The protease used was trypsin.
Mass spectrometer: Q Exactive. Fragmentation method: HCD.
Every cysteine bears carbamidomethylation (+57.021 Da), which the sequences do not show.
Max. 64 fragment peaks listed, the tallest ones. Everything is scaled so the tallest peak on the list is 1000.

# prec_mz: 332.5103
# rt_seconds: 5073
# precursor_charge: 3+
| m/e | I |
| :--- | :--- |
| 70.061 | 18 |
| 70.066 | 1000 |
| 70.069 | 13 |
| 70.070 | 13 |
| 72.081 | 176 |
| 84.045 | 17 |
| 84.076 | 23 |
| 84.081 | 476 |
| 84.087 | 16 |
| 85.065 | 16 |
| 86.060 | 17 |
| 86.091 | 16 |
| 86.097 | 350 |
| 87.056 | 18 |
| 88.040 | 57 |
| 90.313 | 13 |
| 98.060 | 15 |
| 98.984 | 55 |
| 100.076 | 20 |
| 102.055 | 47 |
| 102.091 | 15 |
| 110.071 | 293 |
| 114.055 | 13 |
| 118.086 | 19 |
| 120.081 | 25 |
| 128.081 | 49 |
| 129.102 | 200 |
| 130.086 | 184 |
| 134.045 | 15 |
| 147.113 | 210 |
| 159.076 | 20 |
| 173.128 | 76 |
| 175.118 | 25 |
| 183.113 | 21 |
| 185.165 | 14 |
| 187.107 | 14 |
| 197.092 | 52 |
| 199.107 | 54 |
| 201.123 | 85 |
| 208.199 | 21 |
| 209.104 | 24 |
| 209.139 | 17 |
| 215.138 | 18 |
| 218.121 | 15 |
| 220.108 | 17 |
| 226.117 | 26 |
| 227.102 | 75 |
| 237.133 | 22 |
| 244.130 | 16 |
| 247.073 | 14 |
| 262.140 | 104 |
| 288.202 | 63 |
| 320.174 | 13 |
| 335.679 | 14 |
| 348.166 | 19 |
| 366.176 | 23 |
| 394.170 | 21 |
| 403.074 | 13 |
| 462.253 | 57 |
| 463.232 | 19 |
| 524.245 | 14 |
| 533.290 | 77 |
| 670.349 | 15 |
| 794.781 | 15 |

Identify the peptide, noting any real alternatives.
  PEVHASLDK, probability 99%

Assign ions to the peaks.
  70.066 immonium P
  72.081 immonium V
  84.045 immonium E-H2O
  84.081 immonium K-NH3
  86.097 immonium L/I
  88.040 immonium D
  102.055 immonium E
  110.071 immonium H
  129.102 y1-H2O+
  130.086 y1-NH3+
  147.113 y1+
  159.076 int(AS)
  173.128 int(SL-CO)
  183.113 int(SL-H2O)
  199.107 a2+
  201.123 int(SL)
  209.104 int(HA)
  209.139 int(VH-CO)
  227.102 b2+
  237.133 int(VH)
  244.130 y2-H2O+
  262.140 y2+
  335.679 y6++
  348.166 int(EVH-H2O)
  366.176 int(EVH)
  462.253 y4+
  463.232 b4+
  533.290 y5+
  670.349 y6+

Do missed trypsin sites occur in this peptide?
There are none.

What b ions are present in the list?
b2 and b4.